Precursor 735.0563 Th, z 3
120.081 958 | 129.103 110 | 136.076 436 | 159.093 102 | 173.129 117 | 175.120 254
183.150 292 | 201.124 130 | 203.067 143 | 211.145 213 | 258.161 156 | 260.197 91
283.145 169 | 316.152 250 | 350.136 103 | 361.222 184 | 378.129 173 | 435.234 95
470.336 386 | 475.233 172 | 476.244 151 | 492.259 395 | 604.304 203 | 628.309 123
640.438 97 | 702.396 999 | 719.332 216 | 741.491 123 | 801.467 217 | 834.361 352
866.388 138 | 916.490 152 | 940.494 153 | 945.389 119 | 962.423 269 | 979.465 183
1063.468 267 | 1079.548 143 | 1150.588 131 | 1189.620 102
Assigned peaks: 702.396 y6+, 136.076 immonium Y, 492.259 y4+, 175.120 y1+, 801.467 y7+, 475.233 y4-NH3+, 258.161 a2+, 940.494 b9+, 916.490 y8+, 1079.548 y9+, 1150.588 y10+, 628.309 b6+, 350.136 AYD internal, 159.093 immonium W
Match: WVGGEVIQAIAYDVPIPGYR [possible, 60%] or WVGGEVLQALAYDVPIPGYR [unlikely, 25%]
The I/L forms fit the peaks equally well.
Likely also present: SDIMSIFDDLTQDDQDSVR (3+, m/z 734.00): 203.067 b2+, 316.152 b3+, 361.222 y3+, 604.304 y5+, 719.332 y6+, 834.361 y7+, 962.423 y8+, 1063.468 y9+

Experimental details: The proteins had been digested by trypsin. The data were collected using HCD fragmentation.